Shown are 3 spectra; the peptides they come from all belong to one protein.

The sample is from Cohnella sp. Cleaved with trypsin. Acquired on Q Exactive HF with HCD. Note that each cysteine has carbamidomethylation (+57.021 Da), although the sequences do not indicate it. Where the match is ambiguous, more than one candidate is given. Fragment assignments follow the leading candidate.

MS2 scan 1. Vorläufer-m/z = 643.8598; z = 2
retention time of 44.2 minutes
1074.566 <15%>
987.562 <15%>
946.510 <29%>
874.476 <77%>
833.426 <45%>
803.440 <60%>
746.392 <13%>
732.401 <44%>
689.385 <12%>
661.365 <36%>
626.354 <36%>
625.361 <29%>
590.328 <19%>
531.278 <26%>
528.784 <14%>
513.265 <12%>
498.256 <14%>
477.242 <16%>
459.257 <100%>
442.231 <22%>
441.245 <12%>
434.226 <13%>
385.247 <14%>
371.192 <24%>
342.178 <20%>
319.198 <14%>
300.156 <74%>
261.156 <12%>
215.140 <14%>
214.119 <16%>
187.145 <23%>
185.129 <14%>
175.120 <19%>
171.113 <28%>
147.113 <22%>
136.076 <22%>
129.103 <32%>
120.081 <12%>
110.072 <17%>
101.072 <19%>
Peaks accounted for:
171.113: b2
175.120: y1
185.129: int(IA)
187.145: int(IT-28)
214.119: int(AAA)
215.140: int(IT)
300.156: b3
371.192: int(GEIA)
477.242: y4
590.328: y5
626.354: b7
661.365: y6
732.401: y7
803.440: y8
874.476: y9
987.562: y10
Proposed peptide: IGEIAAAAITNSR - firm

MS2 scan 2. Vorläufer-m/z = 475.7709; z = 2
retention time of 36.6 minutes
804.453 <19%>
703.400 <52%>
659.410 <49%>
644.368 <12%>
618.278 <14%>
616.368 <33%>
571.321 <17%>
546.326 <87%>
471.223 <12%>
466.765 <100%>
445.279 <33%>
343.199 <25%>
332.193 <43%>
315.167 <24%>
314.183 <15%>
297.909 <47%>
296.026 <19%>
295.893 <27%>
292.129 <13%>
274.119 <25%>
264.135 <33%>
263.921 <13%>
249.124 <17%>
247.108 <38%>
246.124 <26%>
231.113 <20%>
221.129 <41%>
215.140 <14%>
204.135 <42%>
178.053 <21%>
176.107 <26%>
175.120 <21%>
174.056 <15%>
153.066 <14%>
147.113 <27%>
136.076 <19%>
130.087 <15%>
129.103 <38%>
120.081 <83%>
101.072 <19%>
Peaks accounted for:
101.072: a1
129.103: y1-18
130.087: y1-17
136.076: Imm-Y
147.113: y1
204.135: y2
215.140: int(IT)
264.135: a2
274.119: b2-18
292.129: b2
314.183: y3-18
315.167: y3-17
332.193: y3
343.199: int(TIQ)
445.279: y4
466.765: precursor-18^2
546.326: y5
659.410: y6
Proposed peptide: QYITIQGK - firm

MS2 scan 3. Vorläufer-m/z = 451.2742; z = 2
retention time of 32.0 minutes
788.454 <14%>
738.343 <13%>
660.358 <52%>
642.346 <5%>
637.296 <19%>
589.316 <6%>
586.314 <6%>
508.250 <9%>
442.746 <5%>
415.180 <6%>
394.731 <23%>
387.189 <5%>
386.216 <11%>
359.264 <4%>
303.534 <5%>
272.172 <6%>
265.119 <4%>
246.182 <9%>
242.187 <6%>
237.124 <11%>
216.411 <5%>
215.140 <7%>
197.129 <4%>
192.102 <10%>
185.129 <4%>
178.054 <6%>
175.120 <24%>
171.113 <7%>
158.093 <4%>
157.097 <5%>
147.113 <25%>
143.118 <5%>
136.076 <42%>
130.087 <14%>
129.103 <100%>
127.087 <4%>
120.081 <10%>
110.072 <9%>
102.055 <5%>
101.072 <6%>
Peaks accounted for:
129.103: y1-18
130.087: y1-17
147.113: y1
242.187: b2
246.182: y2
359.264: y3
386.216: y7-17^2
394.731: y7^2
415.180: int(ADDI)
589.316: y5
642.346: y6-18
660.358: y6
788.454: y7
Proposed peptide: IKADDIVK - firm

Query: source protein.
M20/M25/M40 family metallo-hydrolase (KB449_10465, A0ABT6TEX2, Cohnella hashimotonis).

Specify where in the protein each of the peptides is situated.
IGEIAAAAITNSR (172-184), QYITIQGK (185-192), IKADDIVK (354-361).

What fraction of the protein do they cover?
The coverage comes to 29 of 376 residues, or 8%.